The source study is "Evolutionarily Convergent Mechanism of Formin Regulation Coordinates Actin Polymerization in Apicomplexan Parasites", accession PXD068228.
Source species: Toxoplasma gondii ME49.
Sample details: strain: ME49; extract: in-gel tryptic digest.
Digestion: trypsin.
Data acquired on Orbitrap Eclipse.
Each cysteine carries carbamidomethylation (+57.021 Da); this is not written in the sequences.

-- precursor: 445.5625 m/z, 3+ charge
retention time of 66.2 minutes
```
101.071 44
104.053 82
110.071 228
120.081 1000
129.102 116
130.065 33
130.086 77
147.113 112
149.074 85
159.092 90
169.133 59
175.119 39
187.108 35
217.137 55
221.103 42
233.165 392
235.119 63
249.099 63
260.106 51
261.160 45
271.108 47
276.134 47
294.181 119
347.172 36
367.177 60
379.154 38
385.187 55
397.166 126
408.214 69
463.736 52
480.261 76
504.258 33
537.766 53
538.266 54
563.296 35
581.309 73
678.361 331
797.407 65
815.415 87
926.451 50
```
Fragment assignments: 147.113 is y1 +K | 294.181 is y2 +F | 480.261 is y3 +W | 581.309 is y4 +T | 678.361 is y5 +P | 815.415 is y6 +H | 408.214 is y6^2+ | 537.766 is y8^2+ +MQ | 261.160 is b2 +FI | 129.102 is y1-H2O | 130.086 is y1-NH3 | 563.296 is y4-H2O | 797.407 is y6-H2O | 926.451 is y7-NH3 | 233.165 is a2 | 235.119 is internal HP | 260.106 is internal MQ | 367.177 is internal PTW-H2O | 385.187 is internal PTW | 397.166 is internal MQH | 101.071 is imm Q | 104.053 is imm M | 110.071 is imm H | 120.081 is imm F | 159.092 is imm W | 538.266 is y8^2+ iso1
Proposed peptide: FIMQHPTWFK
Chance of being right: 99%
Mods: none
Bond coverage: 7 of 9
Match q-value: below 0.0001
Source protein: Endonuclease IV APN (TGME49_288680, S8EZS4)